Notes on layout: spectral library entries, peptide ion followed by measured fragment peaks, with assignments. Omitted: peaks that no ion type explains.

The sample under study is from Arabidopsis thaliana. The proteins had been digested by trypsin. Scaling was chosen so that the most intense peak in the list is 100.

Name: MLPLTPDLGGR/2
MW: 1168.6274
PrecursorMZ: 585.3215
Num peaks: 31
158.091 2 y1-NH3+
175.117 3 y1+
183.148 40 internal LP-CO
211.143 36 internal LP
213.084 3 internal PD
215.137 6 internal LT
217.136 35 a2+
245.131 8 b2+
272.134 1 y3-NH3+
289.160 4 y3+
294.180 4 internal PLT-H2O
307.665 6 y6++
312.190 27 internal PLT
314.133 2 internal TPD
342.179 2 b3+
349.183 10 y7-H2O++
358.188 8 y7++
385.218 2 y4-NH3+
402.244 36 y4+
405.723 3 y8-H2O++
454.251 22 y9-H2O++
463.256 25 y9++
517.270 8 y5+
597.298 3 y6-NH3+
614.323 100 y6+
697.361 3 y7-H2O+
715.370 77 y7+
810.440 3 y8-H2O+
828.451 33 y8+
881.477 3 b8+
925.505 87 y9+
Estimated probability: 99%